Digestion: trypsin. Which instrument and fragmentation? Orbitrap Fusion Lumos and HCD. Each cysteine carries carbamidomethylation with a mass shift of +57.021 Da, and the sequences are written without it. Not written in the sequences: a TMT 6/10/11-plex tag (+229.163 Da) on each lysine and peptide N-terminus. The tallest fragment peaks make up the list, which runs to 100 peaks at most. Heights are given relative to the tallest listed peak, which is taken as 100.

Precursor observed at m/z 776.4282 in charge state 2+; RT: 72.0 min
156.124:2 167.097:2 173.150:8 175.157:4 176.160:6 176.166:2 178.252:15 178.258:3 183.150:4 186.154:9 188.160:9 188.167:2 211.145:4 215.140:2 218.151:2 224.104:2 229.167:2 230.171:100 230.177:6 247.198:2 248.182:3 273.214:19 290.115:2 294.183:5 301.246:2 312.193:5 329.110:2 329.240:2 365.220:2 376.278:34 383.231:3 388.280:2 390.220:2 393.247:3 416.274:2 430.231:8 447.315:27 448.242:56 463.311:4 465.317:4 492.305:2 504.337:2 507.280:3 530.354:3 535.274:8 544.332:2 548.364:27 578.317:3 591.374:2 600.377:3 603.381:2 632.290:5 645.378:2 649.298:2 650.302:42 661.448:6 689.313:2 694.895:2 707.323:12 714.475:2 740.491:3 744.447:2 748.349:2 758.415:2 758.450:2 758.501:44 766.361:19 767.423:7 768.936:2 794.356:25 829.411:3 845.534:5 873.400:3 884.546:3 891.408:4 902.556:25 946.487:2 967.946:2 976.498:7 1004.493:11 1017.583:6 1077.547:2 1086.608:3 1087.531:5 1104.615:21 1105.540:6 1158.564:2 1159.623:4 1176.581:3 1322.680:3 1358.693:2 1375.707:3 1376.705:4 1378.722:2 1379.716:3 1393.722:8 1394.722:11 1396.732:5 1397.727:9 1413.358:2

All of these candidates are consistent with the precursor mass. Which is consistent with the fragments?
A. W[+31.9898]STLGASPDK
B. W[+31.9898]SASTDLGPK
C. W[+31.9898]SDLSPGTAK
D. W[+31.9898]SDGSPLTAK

It's D: W[+31.9898]SDGSPLTAK. Per candidate, the matched b and y ions number 6 for A, 8 for B, 12 for C and 18 for D.

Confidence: 0.90
Assignments: internal PL-CO at 183.150; internal PL at 211.145; internal LT at 215.140; tag ion at 230.171; internal PLT-H2O at 294.183; internal PLT at 312.193; y1 at 376.278; internal PLTA at 383.231; y2 at 447.315; b1 at 448.242; a2 at 507.280; y3-H2O at 530.354; b2 at 535.274; y3 at 548.364; b3-H2O at 632.290; b3 at 650.302; y4 at 661.448; b4-H2O at 689.313; b4 at 707.323; y5-H2O at 740.491; y5 at 758.501; a5 at 766.361; parent-H2O++ at 767.423; b5 at 794.356; y6 at 845.534; b6-H2O at 873.400; y7-H2O at 884.546; b6 at 891.408; y7 at 902.556; a7 at 976.498; b7 at 1004.493; y8 at 1017.583; a8 at 1077.547; y9-H2O at 1086.608; b8-H2O at 1087.531; y9 at 1104.615; b8 at 1105.540; b9-H2O at 1158.564; b9 at 1176.581